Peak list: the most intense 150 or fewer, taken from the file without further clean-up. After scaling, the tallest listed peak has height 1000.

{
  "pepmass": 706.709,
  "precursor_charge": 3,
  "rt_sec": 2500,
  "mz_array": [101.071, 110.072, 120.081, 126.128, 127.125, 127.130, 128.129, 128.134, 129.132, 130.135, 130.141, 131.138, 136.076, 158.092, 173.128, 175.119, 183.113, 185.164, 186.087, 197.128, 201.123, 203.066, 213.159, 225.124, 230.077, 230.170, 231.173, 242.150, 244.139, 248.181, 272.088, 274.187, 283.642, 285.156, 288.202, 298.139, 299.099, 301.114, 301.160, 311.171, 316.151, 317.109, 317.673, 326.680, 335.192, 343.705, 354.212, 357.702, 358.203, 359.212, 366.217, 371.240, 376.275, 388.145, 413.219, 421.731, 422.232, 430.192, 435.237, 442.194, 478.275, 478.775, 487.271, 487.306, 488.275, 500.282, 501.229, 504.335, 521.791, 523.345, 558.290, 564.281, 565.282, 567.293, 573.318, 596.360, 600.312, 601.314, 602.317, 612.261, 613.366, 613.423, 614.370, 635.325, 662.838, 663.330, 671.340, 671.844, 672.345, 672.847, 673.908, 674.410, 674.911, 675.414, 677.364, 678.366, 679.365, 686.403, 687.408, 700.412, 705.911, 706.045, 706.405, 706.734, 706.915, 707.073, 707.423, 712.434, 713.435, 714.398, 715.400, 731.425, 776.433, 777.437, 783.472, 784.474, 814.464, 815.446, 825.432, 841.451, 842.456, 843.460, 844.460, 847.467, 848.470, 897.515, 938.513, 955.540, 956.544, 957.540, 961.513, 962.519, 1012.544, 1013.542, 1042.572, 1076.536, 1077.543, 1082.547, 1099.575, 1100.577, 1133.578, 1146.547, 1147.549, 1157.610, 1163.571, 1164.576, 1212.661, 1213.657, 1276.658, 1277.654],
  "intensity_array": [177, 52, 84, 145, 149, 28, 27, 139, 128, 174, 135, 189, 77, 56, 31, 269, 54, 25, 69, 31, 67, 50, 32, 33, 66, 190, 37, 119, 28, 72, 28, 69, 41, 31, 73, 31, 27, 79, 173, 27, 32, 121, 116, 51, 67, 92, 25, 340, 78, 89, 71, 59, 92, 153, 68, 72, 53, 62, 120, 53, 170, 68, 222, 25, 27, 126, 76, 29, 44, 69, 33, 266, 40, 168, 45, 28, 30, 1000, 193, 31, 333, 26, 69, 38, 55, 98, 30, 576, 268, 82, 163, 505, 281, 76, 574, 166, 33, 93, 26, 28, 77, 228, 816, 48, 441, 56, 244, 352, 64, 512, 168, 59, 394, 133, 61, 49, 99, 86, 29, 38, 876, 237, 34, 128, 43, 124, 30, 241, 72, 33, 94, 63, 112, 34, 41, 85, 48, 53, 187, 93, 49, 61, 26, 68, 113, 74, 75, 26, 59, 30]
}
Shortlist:
1. (tmt)-EQNLQLSDNAVLEM(ox)IR (confidence 99%)
Matched intensity: 61%; Source protein: Lon protease (lon, A0ABX6NC79); Measured neutral mass: 2117.105 Da
Fragment assignments:
m/z 601.314: b3
m/z 842.456: b5
m/z 677.364: y5
m/z 714.398: b4
m/z 776.433: y6
m/z 712.434: y6-CH4SO
m/z 613.366: y5-CH4SO
m/z 175.119: y1
m/z 564.281: y4
m/z 955.540: b6
m/z 843.460: b5 M+1
m/z 487.271: b2
m/z 602.317: b3 M+1
m/z 230.170: tag ion
m/z 131.138: reporter ion
m/z 1099.575: y10-CH4SO
m/z 101.071: imm Q
m/z 130.135: reporter ion
m/z 715.400: b4 M+1
m/z 678.366: y5 M+1
m/z 388.145: int SDNA
m/z 127.125: reporter ion
m/z 126.128: reporter ion
m/z 128.134: reporter ion
m/z 130.141: reporter ion
m/z 777.437: y6 M+1
m/z 129.132: reporter ion
m/z 847.467: y7
m/z 500.282: y4-CH4SO
m/z 897.515: y8-CH4SO
m/z 317.109: int SDN
m/z 435.237: y3
m/z 242.150: int LQ
m/z 1163.571: y10
m/z 1012.544: y9-CH4SO
m/z 814.464: a5
m/z 961.513: y8
m/z 686.403: a4
m/z 1100.577: y10-CH4SO M+1
m/z 359.212: b1
m/z 1076.536: y9
m/z 301.114: int DNA
m/z 1212.661: y11-CH4SO
m/z 1164.576: y10 M+1
m/z 288.202: y2
m/z 956.544: b6 M+1
m/z 186.087: int NA
m/z 614.370: y5-CH4SO M+1
m/z 201.123: int LS
m/z 230.077: int DN
m/z 713.435: y6-CH4SO M+1
m/z 962.519: y8 M+1
m/z 430.192: int LSDN
m/z 1146.547: y10-NH3
m/z 783.472: y7-CH4SO
m/z 371.240: y3-CH4SO
m/z 1276.658: y11
m/z 158.092: y1-NH3
m/z 183.113: int LS-H2O
m/z 203.066: int SD
m/z 784.474: y7-CH4SO M+1
m/z 1077.543: y9 M+1
m/z 573.318: a3
m/z 848.470: y7 M+1
m/z 1042.572: b7
m/z 565.282: y4 M+1
m/z 231.173: tag ion M+1
m/z 1013.542: y9-CH4SO M+1
m/z 844.460: b5 M+2
m/z 679.365: y5 M+2
m/z 957.540: b6 M+2
m/z 213.159: int VL
m/z 316.151: int LSD
m/z 298.139: int LSD-H2O
m/z 285.156: int NAV
m/z 173.128: int LS-CO
m/z 938.513: b6-NH3
m/z 1277.654: y11 M+1
m/z 825.432: b5-NH3
m/z 127.130: reporter ion
m/z 488.275: b2 M+1
m/z 299.099: int SDN-H2O
m/z 128.129: reporter ion
m/z 687.408: a4 M+1
m/z 1213.657: y11-CH4SO M+1
m/z 1147.549: y10-NH3 M+1
m/z 185.164: int VL-CO

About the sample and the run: Sample from Oceanidesulfovibrio marinus. Sample conditions: run type: fraction series; strain: CS1; material: cells. Cleavage enzyme: trypsin. Fragmentation by HCD; spectra measured on Q Exactive Plus.